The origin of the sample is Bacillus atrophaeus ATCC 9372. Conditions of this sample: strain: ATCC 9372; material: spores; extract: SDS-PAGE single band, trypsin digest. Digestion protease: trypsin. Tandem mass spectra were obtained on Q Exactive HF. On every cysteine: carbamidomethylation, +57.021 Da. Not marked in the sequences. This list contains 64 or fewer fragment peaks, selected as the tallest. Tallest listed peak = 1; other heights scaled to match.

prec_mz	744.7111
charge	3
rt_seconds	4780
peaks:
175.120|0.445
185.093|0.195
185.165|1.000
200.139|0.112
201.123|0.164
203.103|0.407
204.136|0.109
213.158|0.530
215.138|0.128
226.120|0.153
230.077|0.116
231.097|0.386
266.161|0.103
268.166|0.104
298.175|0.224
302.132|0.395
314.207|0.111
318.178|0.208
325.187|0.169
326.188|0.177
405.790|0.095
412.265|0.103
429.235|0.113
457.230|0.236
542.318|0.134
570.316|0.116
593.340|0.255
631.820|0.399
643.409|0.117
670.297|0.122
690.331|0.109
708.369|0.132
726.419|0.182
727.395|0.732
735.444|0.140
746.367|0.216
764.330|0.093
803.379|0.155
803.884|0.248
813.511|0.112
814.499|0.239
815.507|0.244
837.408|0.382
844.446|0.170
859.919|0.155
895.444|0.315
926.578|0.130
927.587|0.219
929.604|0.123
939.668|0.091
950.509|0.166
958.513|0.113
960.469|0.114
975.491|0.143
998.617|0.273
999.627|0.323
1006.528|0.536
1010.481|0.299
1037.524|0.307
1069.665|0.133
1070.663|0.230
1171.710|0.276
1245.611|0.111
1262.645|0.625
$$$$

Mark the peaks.
204.136 [y2 +GK]; 318.178 [y3 +N]; 593.340 [y5 +FK]; 708.369 [y6 +D]; 837.408 [y7 +E]; 950.509 [y8 +I]; 1037.524 [y9 +S]; 1262.645 [y11 +PQ]; 631.820 [y11++]; 803.379 [y14++ +DNN]; 859.919 [y15++ +L]; 895.444 [y16++ +A]; 1010.481 [y18++ +TE]; 213.158 [b2 +LV]; 314.207 [b3 +T]; 1245.611 [y11-NH3]; 185.165 [a2]; 302.132 [internal TEA]; 803.884 [y14++ isotope]

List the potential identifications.
LVTEALDNNPQSIEDFKNGK (99%)

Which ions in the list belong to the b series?
b2 and b3.

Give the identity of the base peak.
For m/z 185.165, the assignment is a2: the first 2 residues (LV), charge 1+, minus CO.

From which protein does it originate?
Aspartyl/glutamyl-tRNA(Asn/Gln) amidotransferase subunit B (gatB, A0ABM5LTF7), residues 422 to 441.

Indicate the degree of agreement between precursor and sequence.
Calculated m/z: 744.7096; error: +2.0 ppm.